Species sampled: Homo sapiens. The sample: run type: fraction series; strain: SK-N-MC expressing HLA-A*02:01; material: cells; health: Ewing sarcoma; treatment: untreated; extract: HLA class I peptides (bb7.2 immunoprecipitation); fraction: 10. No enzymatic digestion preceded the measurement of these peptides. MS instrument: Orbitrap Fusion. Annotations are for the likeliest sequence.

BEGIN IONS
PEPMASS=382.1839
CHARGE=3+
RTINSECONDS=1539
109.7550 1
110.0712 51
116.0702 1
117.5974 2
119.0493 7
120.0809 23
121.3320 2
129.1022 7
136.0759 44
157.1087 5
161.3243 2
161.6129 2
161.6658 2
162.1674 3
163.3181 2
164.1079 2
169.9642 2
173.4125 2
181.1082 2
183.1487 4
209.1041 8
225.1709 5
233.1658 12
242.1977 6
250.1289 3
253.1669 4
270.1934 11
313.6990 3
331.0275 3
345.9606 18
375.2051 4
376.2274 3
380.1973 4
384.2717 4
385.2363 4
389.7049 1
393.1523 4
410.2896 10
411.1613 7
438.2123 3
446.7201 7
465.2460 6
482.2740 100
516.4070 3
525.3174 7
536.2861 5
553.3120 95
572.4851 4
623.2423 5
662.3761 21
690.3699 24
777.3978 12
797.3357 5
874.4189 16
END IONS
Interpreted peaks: 482.2740 [b4], 553.3120 [b5], 110.0712 [imm H], 136.0759 [imm Y], 690.3699 [b6], 662.3761 [a6], 874.4189 [b8-H2O], 777.3978 [b7], 270.1934 [b2], 209.1041 [int(AH)], 411.1613 [int(DAHS)], 446.7201 [b8++], 525.3174 [a5], 465.2460 [b4-NH3], 242.1977 [a2], 536.2861 [b5-NH3], 623.2423 [int(PDAHSD)], 253.1669 [b2-NH3], 380.1973 [b7-H2O++], 181.1082 [int(AH-CO)]
Matches: {"RLPDAHSDYA": "99%"}
Monoisotopic mass: 1143.5309 Da; Mass error: -0.9 ppm; Share of listed intensity explained: 74%; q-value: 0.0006; Source protein: RNA-binding protein 14 (RBM14, Q96PK6); Protein positions: 637-646; Taxon: Homo sapiens